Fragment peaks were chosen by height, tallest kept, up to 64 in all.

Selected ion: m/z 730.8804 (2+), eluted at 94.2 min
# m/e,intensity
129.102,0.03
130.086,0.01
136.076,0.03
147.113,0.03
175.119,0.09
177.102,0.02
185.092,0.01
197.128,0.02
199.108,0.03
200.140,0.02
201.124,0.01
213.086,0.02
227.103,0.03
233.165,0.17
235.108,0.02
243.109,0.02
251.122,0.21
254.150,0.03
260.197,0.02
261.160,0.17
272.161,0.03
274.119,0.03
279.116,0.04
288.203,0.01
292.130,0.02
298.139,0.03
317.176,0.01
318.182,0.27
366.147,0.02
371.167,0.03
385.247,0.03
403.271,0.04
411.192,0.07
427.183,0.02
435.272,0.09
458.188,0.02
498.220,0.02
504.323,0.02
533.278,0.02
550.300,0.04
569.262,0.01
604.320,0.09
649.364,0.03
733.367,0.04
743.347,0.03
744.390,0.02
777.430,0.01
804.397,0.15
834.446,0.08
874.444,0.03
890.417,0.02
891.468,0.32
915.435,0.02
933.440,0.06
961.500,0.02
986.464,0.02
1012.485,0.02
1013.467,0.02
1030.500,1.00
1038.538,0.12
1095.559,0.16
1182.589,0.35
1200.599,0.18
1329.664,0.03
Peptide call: FLGLPEAEAATWR - 99%
Elemental formula: C68H101N17O19; Precursor error: +0.2 ppm; Matched intensity: 59%; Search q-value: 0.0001; Source protein: Uncharacterized protein (g.18969, A0A1B6GAQ8); Protein positions: 182-194; Precursor neutral mass: 1459.746 Da; Residues the ladder does not order: F1-L2, A10-W12
Ions assigned: y1 at 175.119; internal PE-CO at 199.108; internal PE at 227.103; a2 at 233.165; b2 at 261.160; internal PEA at 298.139; b3 at 318.182; internal PEAE at 427.183; internal PEAEA at 498.220; y4 at 533.278; y5 at 604.320; y6 at 733.367; y7 at 804.397; y8-H2O at 915.435; y8 at 933.440; y9-H2O at 1012.485; y9-NH3 at 1013.467; y9 at 1030.500; y11-H2O at 1182.589; y11 at 1200.599
Likely also present: MFSGFGGQVDFIR (2+), giving b2 at 279.116; y2 at 288.203; b3 at 366.147; y3 at 435.272; y4 at 550.300; y5 at 649.364; y6 at 777.430; y7 at 834.446; y8 at 891.468; y9 at 1038.538; y10 at 1095.559; y12 at 1329.664

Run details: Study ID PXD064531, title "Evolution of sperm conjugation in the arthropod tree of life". The sample: organism: Cuerna striata; material: spermatostyles (pooled from several males); extract: SDS-PAGE gel slice, in-gel tryptic digest; fraction: gel slice 3. Digest: trypsin. Acquisition instrument: Orbitrap Fusion Lumos.